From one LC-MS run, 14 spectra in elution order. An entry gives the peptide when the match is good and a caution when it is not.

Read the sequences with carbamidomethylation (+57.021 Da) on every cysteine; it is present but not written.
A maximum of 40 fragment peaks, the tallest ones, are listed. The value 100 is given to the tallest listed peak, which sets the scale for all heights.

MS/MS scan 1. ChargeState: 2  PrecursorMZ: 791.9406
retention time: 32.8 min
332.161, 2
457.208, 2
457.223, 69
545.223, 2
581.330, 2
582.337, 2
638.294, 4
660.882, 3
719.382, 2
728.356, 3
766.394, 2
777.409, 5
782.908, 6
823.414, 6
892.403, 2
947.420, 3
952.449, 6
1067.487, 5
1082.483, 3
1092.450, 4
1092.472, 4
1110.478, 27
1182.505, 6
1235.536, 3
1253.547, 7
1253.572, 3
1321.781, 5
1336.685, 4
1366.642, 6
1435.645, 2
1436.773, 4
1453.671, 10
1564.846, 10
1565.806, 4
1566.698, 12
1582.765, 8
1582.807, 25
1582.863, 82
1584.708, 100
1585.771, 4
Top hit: FDKLGLGRDGYLTK
Confidence in the match: low, 60%
Next best: none in contention
Explained peaks:
ion	m/z
y5+	581.330
y12++	660.882
b13+	1436.773
prec+	1582.863

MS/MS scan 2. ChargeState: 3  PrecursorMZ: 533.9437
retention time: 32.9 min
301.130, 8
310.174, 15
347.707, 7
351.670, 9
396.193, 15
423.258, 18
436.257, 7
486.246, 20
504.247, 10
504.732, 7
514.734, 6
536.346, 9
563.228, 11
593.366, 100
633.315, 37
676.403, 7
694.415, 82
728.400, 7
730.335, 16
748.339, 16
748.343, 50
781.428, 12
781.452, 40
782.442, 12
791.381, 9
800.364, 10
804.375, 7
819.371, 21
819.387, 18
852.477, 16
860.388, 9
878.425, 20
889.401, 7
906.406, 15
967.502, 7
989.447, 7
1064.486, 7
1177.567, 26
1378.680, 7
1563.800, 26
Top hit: GKHYFDASTGLLYK
Confidence in the match: very high, 99%
Next best: none in contention
Monoisotopic mass: 1598.8093 Da | Cleavages seen: 9 of 13 | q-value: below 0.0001
Explained peaks:
ion	m/z
y2+	310.174
y3+	423.258
y4+	536.346
y5+	593.366
y6+	694.415
y6++	347.707
y7+	781.452
y8+	852.477
y9+	967.502
b4+	486.246
b5+	633.315
b6+	748.343
b7+	819.371
b8+	906.406
b10+	1064.486
b11+	1177.567
y6-H2O+	676.403
b6-H2O+	730.335
b8-NH3+	889.401
b9-H2O+	989.447
a7+	791.381
internal HY	301.130
internal HYFD	563.228

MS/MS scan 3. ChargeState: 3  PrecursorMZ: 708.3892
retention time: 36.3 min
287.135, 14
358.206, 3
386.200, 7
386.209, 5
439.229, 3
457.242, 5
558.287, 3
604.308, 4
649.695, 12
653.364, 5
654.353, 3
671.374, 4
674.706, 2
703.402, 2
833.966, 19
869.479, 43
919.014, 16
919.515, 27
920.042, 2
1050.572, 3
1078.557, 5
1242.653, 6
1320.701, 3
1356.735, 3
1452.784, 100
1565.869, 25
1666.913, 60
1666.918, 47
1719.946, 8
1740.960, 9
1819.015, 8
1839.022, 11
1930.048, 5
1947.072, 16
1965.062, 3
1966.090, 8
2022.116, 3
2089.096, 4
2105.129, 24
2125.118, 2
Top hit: TGQVATIPISDQGRNPIEVK
Confidence in the match: high, 90%
Next best: none in contention
Monoisotopic mass: 2122.1382 Da | Cleavages seen: 8 of 19 | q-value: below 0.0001
Explained peaks:
ion	m/z
y11+	1242.653
y13+	1452.784
y14+	1565.869
y15+	1666.913
y15++	833.966
y16++	869.479
y17++	919.014
y18+	1965.062
y19+	2022.116
y19+++	674.706
b3+	287.135
b4+	386.200
b5+	457.242
b6+	558.287
b7+	671.374
y16-H2O+	1719.946
y17-H2O+	1819.015
y18-H2O+	1947.072
b5-H2O+	439.229
b7-H2O+	653.364
b7-NH3+	654.353
a4+	358.206
y17++ isotope	919.515

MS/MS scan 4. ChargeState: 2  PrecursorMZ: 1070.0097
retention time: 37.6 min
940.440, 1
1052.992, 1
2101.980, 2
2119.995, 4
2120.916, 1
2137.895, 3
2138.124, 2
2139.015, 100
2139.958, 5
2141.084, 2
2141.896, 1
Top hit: IFGNYTGNLSTIDENSTHR
Confidence in the match: low, 60%
Next best: none in contention
Explained peaks:
ion	m/z
prec+	2139.015

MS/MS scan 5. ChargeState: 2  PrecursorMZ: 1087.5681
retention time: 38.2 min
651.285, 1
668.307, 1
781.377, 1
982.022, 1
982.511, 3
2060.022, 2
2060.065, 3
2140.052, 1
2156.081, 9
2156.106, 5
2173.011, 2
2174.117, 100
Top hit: NPGVDNAIIIHEYAHGLANR
Confidence in the match: low, 60%
Next best: none in contention
Explained peaks:
ion	m/z
y18++	982.022
y19+	2060.065
b7+	668.307
b8+	781.377
b7-NH3+	651.285
prec+	2174.117

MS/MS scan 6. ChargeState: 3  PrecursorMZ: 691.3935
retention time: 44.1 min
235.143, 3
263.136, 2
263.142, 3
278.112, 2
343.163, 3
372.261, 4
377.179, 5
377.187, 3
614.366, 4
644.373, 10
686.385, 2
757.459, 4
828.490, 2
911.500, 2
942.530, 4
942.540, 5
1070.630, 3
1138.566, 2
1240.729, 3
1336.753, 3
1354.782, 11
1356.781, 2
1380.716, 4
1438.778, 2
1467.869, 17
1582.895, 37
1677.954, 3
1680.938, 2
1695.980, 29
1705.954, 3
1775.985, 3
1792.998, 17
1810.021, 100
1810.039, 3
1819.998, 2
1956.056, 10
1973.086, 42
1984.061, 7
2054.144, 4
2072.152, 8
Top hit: VYNLDINGLKNALSNAPKK
Confidence in the match: very high, 99%
Next best: none in contention
Monoisotopic mass: 2071.1426 Da | Cleavages seen: 13 of 18 | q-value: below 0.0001
Explained peaks:
ion	m/z
y3+	372.261
y6+	644.373
y7+	757.459
y8+	828.490
y9+	942.540
y10+	1070.630
y12+	1240.729
y13+	1354.782
y14+	1467.869
y15+	1582.895
y16+	1695.980
y17+	1810.021
y18+	1973.086
b2+	263.142
b3+	377.179
y16-H2O+	1677.954
y17-NH3+	1792.998
y18-NH3+	1956.056
a2+	235.143
prec+	2072.152
internal YN	278.112
internal NLD	343.163

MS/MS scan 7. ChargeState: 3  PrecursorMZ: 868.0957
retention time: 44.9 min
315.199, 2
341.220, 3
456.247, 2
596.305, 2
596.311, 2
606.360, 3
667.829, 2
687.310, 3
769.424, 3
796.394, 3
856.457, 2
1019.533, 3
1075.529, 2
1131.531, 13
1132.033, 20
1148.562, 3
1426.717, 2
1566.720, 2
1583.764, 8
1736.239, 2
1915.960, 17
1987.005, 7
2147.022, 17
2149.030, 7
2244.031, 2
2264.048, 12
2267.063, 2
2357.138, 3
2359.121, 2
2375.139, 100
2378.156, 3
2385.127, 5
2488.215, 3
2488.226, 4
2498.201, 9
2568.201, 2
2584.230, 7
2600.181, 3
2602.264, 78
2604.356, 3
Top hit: NIIDCAPNLKEWEYSYYKPAK
Confidence in the match: very high, 99%
Next best: none in contention
Monoisotopic mass: 2601.2574 Da | Cleavages seen: 15 of 20 | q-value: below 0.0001
Explained peaks:
ion	m/z
y3+	315.199
y5+	606.360
y6+	769.424
y7+	856.457
y8+	1019.533
y9+	1148.562
y10++	667.829
y12++	796.394
y15+	1915.960
y16+	1987.005
y17+	2147.022
y18++	1131.531
y19+	2375.139
y20+	2488.226
b3+	341.220
b4+	456.247
b6+	687.310
b13+	1583.764
b19+	2385.127
y18-H2O+	2244.031
y19-H2O+	2357.138
b13-NH3+	1566.720
prec+	2602.264
y18++ isotope	1132.033

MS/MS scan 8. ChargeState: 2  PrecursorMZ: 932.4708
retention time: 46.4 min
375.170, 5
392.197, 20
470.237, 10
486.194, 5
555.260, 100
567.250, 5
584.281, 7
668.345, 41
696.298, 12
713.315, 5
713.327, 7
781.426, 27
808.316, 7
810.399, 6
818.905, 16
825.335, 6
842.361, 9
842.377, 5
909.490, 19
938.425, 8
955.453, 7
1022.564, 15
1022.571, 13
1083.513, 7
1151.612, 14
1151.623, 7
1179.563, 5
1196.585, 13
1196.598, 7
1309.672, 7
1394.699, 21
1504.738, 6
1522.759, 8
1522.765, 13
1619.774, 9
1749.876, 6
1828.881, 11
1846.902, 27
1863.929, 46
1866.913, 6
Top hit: NLNQNEEIQLIYNMK
Confidence in the match: very high, 99%
Next best: none in contention
Monoisotopic mass: 1862.9196 Da | Cleavages seen: 12 of 14 | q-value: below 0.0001
Explained peaks:
ion	m/z
y3+	392.197
y4+	555.260
y5+	668.345
y6+	781.426
y7+	909.490
y8+	1022.571
y9+	1151.612
y11+	1394.699
y12+	1522.759
y13++	818.905
y14+	1749.876
b4+	470.237
b5+	584.281
b6+	713.327
b7+	842.361
b8+	955.453
b9+	1083.513
b10+	1196.585
b11+	1309.672
y3-NH3+	375.170
y12-H2O+	1504.738
y13-NH3+	1619.774
y13-NH3++	810.399
b5-NH3+	567.250
b6-NH3+	696.298
b7-NH3+	825.335
b8-NH3+	938.425
b10-NH3+	1179.563
prec+	1863.929
internal NQNE	486.194

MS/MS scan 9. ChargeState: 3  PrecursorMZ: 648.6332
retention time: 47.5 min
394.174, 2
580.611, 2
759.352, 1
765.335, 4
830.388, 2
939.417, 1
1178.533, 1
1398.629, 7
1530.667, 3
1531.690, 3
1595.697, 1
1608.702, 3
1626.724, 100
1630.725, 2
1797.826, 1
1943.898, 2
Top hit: FGIPMGYGGPHAAFFSCK
Confidence in the match: high, 90%
Next best: none in contention
Monoisotopic mass: 1942.8858 Da | Cleavages seen: 8 of 17 | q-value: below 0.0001
Explained peaks:
ion	m/z
y3+	394.174
y6+	759.352
y7+	830.388
y11+	1178.533
y13+	1398.629
y14++	765.335
y15+	1626.724
y16+++	580.611
y15-H2O+	1608.702
prec+	1943.898

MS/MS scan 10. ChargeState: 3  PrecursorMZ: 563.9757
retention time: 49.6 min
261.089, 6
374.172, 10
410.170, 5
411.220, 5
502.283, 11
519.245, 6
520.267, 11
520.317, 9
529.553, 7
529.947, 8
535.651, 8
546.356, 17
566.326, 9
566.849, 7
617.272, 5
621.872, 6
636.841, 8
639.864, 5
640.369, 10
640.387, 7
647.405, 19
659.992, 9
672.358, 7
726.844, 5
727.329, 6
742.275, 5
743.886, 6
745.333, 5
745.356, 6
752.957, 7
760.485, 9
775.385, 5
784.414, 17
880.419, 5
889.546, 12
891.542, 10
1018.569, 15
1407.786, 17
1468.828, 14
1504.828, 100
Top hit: NAPEFIEEITTGLKK
Confidence in the match: very high, 99%
Next best: none in contention
Monoisotopic mass: 1688.8985 Da | Cleavages seen: 8 of 14 | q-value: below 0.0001
Explained peaks:
ion	m/z
y5+	546.356
y6+	647.405
y7+	760.485
y9+	1018.569
y10++	566.326
y11++	639.864
y12+	1407.786
y13+	1504.828
internal PEFIEE	745.333

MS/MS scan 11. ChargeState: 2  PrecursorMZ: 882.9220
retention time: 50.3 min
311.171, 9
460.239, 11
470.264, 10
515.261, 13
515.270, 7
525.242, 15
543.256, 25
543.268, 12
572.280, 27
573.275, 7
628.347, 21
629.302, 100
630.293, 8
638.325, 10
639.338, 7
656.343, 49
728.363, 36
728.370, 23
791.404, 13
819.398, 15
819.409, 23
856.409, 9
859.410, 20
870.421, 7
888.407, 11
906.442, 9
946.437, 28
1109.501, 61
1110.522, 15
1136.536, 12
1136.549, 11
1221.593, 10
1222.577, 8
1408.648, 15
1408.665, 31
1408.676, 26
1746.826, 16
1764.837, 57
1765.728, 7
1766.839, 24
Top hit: EGGIWLYSMVGPNGER
Confidence in the match: very high, 99%
Next best: none in contention
Monoisotopic mass: 1763.8301 Da | Cleavages seen: 8 of 15 | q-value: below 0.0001
Explained peaks:
ion	m/z
y5+	572.280
y6+	629.302
y7+	728.370
y8+	859.410
y9+	946.437
y10+	1109.501
y11+	1222.577
y12+	1408.665
b5+	543.256
b6+	656.343
b7+	819.398
b8+	906.442
b10+	1136.549
b5-H2O+	525.242
b6-H2O+	638.325
a5+	515.261
a6+	628.347
a7+	791.404
prec+	1764.837

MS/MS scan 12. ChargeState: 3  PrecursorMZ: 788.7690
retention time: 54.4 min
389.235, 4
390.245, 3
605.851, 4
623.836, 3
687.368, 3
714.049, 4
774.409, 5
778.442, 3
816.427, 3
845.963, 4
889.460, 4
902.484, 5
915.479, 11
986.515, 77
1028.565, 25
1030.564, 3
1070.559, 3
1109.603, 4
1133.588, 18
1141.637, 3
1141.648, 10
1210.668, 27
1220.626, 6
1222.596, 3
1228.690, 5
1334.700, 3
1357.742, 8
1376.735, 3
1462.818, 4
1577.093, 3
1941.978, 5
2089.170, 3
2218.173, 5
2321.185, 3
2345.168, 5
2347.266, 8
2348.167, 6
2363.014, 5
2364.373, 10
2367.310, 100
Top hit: RKPGIPELQEWKDLVADLEK
Confidence in the match: high, 90%
Next best: none in contention
Monoisotopic mass: 2363.2849 Da | Cleavages seen: 7 of 19 | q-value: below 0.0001
Explained peaks:
ion	m/z
y3+	389.235
y8+	902.484
y9+	1030.564
b7+	778.442
b11+	1334.700
b12+	1462.818
b14++	845.963
b18+	2089.170
b19+	2218.173
b19++	1109.603

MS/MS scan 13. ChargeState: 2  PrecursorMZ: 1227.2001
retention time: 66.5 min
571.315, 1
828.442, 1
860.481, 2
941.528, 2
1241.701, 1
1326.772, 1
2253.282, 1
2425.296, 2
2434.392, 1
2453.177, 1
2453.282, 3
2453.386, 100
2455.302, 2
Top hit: TQEVLKELSVIPNVIEASVISGK
Confidence in the match: low, 60%
Next best: none in contention
Explained peaks:
ion	m/z
y13+	1326.772
b5+	571.315
b7+	828.442
b8+	941.528
prec+	2453.386

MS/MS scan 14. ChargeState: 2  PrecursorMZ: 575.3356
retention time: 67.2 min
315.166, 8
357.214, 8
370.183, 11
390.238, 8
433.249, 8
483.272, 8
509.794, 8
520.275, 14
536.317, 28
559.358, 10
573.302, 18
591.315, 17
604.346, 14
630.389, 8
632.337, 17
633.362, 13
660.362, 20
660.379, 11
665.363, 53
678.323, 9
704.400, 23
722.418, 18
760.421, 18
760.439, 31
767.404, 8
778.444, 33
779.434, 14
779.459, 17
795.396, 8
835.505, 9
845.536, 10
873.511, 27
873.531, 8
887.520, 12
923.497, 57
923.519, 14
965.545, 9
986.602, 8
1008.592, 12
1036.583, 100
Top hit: YLISNLGKNK
Confidence in the match: very high, 99%
Next best: none in contention
Monoisotopic mass: 1148.6554 Da | Cleavages seen: 5 of 9 | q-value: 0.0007
Explained peaks:
ion	m/z
y5+	559.358
y7+	760.439
y8+	873.511
y9+	986.602
b3+	390.238
b5+	591.315
b6+	704.400
b5-H2O+	573.302

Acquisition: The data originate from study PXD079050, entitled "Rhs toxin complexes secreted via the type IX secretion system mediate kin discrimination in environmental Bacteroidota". Organism of origin: Chryseobacterium nematophagum. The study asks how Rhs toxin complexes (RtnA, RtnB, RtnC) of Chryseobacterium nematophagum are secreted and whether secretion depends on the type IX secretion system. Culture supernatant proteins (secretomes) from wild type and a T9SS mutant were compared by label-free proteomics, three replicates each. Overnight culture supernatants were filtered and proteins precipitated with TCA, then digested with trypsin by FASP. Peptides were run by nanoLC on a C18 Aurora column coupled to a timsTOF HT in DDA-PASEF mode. enzyme=trypsin. Recorded on timsTOF HT.